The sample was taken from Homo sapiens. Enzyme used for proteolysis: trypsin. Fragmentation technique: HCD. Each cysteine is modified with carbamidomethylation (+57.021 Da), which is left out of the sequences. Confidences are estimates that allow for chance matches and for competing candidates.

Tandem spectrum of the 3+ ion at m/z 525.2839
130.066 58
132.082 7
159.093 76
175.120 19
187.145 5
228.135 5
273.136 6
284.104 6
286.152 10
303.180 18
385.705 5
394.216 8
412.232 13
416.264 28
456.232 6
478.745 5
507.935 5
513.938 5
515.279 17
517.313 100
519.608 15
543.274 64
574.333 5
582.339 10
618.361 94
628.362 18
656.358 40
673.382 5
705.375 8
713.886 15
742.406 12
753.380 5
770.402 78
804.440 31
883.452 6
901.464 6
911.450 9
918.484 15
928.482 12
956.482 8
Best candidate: RPASMLNWTTLQR (very strong, 99%)
Mods: none
Molecular formula: C68H112N22O19S
Mass error: +6.6 ppm
Matched intensity: 81%
Protein: Glycerophosphodiester phosphodiesterase domain-containing protein 5 (GDPD5, Q8WTR4)
Residues: 295-307
Organism: Homo sapiens
Neutral mass: 1572.830 Da
Annotation: 159.093 imm W, 175.120 y1, 228.135 internal LN, 286.152 y2-NH3, 303.180 y2, 385.705 b7++, 412.232 b4, 416.264 y3, 478.745 b8++, 515.279 a5, 517.313 y4, 519.608 precursor-NH3+++, 543.274 b5, 618.361 y5, 628.362 a6, 656.358 b6, 742.406 a7, 753.380 b7-NH3, 770.402 b7, 804.440 y6, 901.464 y7-NH3, 918.484 y7, 928.482 a8, 956.482 b8